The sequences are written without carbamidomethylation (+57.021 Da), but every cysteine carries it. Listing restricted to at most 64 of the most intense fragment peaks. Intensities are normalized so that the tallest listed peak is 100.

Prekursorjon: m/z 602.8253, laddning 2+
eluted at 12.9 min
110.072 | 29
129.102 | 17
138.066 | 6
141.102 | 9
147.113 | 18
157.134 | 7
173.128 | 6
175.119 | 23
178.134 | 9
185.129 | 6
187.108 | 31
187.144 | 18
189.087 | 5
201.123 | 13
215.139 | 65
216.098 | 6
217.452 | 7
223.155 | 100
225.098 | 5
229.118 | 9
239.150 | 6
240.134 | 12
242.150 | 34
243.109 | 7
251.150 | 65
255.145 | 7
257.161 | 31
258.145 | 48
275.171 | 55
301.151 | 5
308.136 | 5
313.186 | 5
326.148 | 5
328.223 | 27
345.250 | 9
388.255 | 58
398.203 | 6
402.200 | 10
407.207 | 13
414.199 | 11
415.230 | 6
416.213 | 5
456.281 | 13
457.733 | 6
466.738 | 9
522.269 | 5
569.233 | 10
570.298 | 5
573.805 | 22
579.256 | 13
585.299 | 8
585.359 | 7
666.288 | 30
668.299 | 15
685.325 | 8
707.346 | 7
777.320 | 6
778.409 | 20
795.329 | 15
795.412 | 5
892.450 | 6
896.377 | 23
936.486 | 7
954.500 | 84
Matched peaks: 147.11 = y1 +K, 570.30 = y5, 954.50 = y9, 251.15 = b2 +HI, 522.27 = b5 +PSS, 129.10 = y1-H2O, 415.23 = y4-H2O, 416.21 = y4-NH3, 936.49 = y9-H2O, 223.16 = a2, 110.07 = imm H
Match: HIPSSIHNATK 90%
PTMs: none | Calculated mass: 1203.6360 Da | Precursor mass error: +0.0 ppm | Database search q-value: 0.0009 | From protein: Sof1-like rRNA processing protein (Contains WD40 repeats) (A0A0F7SJR1) | Location: 446-456 | Observed mass: 1203.636 Da | Stretches of unproven order: H1-I2, P3-S5, H7-T10

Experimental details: The biological material was derived from Phaffia rhodozyma. Sample conditions: strain: CBS 6938; genotype: wild type; material: cells; time: 12 h culture; extract: K-ε-GG ubiquitin remnant peptide enrichment. The proteins underwent trypsin digestion. Precursors were fragmented using HCD; instrument: Q Exactive HF-X.